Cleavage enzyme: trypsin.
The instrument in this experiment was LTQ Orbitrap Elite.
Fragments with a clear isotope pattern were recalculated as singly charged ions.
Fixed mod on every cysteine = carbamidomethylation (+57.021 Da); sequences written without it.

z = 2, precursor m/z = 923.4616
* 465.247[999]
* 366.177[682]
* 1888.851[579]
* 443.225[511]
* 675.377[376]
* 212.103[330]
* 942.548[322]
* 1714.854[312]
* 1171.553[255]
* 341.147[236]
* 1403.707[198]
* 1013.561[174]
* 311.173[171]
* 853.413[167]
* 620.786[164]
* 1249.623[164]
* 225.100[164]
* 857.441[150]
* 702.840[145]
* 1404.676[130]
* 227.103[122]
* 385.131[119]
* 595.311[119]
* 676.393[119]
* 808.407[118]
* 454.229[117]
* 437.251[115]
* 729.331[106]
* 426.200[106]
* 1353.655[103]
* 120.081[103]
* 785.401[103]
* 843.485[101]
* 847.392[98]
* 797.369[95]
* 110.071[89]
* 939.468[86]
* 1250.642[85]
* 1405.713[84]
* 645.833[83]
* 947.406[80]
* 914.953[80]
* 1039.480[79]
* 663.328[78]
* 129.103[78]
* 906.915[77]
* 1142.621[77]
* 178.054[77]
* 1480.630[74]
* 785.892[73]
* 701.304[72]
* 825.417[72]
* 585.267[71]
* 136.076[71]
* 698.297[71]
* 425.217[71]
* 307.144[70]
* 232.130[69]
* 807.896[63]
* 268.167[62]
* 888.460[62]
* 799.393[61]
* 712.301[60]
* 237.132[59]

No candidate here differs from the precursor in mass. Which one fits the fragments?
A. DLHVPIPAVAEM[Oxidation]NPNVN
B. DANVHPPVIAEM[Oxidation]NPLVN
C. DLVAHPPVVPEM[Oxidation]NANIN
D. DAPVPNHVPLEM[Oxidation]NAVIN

A, which is DLHVPIPAVAEM[Oxidation]NPNVN. How many b and y ions does each candidate match? 13 for A, 5 for B, 1 for C and 1 for D.

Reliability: 99%
Labelled peaks:
- immonium H, 110.071
- int. NP, 212.103
- y_2, 232.130
- int. PAV, 268.167
- int. PNV, 311.173
- b_3, 366.177
- y_4-H2O, 425.217
- y_4-NH3, 426.200
- a_4, 437.251
- y_4, 443.225
- b_4, 465.247
- b_6, 675.377
- b_15-NH3^2, 799.393
- b_15^2, 807.896
- b_8, 843.485
- b_16^2, 857.441
- prec-NH3^2, 914.953
- b_9, 942.548
- b_10, 1013.561
- b_11, 1142.621
- y_11, 1171.553
- b_13, 1403.707